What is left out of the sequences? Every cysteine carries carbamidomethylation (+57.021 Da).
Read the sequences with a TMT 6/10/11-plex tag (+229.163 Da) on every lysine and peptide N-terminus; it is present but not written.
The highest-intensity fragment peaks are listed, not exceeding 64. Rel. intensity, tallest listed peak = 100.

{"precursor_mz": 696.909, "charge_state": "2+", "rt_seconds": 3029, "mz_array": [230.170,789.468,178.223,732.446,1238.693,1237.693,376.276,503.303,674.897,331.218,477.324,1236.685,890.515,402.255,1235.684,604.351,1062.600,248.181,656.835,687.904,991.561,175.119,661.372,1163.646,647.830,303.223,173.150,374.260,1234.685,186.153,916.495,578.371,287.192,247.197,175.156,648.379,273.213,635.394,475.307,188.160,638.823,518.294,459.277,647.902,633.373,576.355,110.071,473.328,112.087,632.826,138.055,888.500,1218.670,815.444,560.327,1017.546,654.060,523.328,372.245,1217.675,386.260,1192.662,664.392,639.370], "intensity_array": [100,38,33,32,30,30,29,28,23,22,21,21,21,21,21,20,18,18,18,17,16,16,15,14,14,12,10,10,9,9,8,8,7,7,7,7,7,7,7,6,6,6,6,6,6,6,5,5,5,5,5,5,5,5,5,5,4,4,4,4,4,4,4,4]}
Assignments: 230.170: whole tag, 303.223: a1, 331.218: b1, 374.260: a2, 376.276: y1, 402.255: b2, 475.307: a3, 477.324: y2, 503.303: b3, 576.355: a4, 578.371: y3, 604.351: b4, 633.373: a5, 635.394: y4, 661.372: b5, 687.904: p-H2O 2+, 732.446: y5, 789.468: y6, 815.444: b7, 888.500: a8, 890.515: y7, 916.495: b8, 991.561: y8, 1017.546: b9, 1062.600: y9
Match: TATTGPGTTK [99%]
Modifications: only the fixed ones | Calculated mass: 1391.8026 Da | Explained intensity: 54% | Cleavages seen: 9 of 9 | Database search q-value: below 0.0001 | Organism: Mus musculus

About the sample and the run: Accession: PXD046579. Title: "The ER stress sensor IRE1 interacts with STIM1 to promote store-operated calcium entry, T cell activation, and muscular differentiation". Organism: Mus musculus. Sample details: strain: mouse embryonic fibroblasts; material: cells; medium: 25 mM glucose medium; extract: Fe-NTA phosphopeptide enrichment; mixed genotypes: IRE1 knockout and IRE1 knockout with IRE1-HA re-expression. Cleaved with trypsin. Fragmentation: HCD; instrument: Orbitrap Fusion Lumos.